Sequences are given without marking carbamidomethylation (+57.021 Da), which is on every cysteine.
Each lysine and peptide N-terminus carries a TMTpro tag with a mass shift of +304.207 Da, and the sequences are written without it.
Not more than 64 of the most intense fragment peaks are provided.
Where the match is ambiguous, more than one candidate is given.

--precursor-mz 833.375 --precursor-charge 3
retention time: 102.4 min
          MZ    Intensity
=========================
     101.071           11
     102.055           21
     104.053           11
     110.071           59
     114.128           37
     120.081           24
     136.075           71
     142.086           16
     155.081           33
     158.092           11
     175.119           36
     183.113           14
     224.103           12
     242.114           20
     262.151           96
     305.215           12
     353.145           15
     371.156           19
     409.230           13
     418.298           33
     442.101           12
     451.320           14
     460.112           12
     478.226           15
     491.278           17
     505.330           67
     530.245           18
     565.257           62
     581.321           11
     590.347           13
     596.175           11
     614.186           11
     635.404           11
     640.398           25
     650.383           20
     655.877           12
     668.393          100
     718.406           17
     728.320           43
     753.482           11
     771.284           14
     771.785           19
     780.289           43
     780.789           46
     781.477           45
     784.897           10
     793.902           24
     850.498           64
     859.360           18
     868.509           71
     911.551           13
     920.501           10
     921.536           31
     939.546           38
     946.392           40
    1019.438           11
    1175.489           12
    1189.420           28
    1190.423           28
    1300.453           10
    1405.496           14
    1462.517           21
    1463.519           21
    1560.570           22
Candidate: LSYLSAPGSEY[+79.9663]SMYSTDSR - confident, 99%
Modified residues: phosphorylation on Y11 | Elemental formula: C99[13C]7H162N23[15N]2O40PS | Theoretical neutral mass: 2497.1045 Da | Explained intensity: 77% | Bond coverage: 16 of 18 | Protein match: Tight junction protein 1 (TJP1, Q07157) | Position in protein: 820-838 | Species: Homo sapiens | Order not shown by the fragments: S9-E10, T16-D17
Fragment assignments: imm E = 102.055, imm M = 104.053, imm Y = 136.075, internal-PG = 155.081, y1-17 = 158.092, y1 = 175.119, internal-PGS-18 = 224.103, internal-PGS = 242.114, y2 = 262.151, cleaved tag = 305.215, internal-PGSE = 371.156, b1 = 418.298, internal-SEY[+79.9663]-18 = 442.101, internal-SEY[+79.9663] = 460.112, y4 = 478.226, b2 = 505.330, y5 = 565.257, internal-PGSEY[+79.9663] = 614.186, a3 = 640.398, b3-18 = 650.383, b3 = 668.393, y6 = 728.320, a4 = 753.482, y13-18(2+) = 771.284, y13-18(2+) iso1 = 771.785, y13(2+) = 780.289, y13(2+) iso1 = 780.789, b4 = 781.477, b5-18 = 850.498, y7 = 859.360, b5 = 868.509, a6 = 911.551, b6-18 = 921.536, b6 = 939.546, y8 = 946.392, y9 = 1189.420, y9 iso1 = 1190.423, y10-18 = 1300.453, y11 = 1405.496, y12 = 1462.517, y12 iso1 = 1463.519

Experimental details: The sample was taken from Homo sapiens. Experimental condition: strain: Panc 04.03; material: pancreatic cancer cells. Protease for the digest: trypsin. Instrument: Orbitrap Exploris 480, HCD.